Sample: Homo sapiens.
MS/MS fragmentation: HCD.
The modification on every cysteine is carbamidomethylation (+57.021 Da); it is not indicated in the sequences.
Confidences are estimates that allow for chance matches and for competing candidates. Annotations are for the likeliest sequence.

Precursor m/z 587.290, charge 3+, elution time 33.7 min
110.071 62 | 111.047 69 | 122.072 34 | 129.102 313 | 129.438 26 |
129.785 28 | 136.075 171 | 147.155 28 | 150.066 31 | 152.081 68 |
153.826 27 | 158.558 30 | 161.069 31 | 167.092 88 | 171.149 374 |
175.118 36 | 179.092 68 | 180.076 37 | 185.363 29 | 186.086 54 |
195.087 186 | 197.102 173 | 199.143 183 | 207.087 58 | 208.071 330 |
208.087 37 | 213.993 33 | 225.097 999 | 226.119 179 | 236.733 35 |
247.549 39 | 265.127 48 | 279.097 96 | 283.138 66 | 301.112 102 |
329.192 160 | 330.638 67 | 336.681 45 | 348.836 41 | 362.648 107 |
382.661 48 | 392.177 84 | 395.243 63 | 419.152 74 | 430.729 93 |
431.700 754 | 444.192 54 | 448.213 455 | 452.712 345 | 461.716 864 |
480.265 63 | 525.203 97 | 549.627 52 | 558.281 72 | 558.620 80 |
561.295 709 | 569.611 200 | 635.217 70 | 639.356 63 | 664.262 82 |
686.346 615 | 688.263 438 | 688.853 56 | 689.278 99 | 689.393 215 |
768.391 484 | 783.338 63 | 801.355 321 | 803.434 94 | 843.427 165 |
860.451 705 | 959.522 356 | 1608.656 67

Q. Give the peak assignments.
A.
448.213  y4
561.295  y5 +L
689.393  y6 +K
803.434  y7 +N
860.451  y8 +G
430.729  y8++
959.522  y9 +V
480.265  y9++
768.391  y14++
558.281  y15+++ +H
225.097  b2 +SH
525.203  b5 +GQD
688.263  b6 +Y
801.355  b7 +L
843.427  y8-NH3
207.087  b2-H2O
783.338  b7-H2O
197.102  a2
167.092  HG-CO internal
186.086  GQ internal
195.087  HG internal
279.097  DY internal
301.112  GQD internal
392.177  DYL internal
110.071  imm. H
136.075  imm. Y
558.620  y15+++ iso1

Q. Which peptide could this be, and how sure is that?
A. SHGQDYLVGNKLSRAD
P(correct): 0.99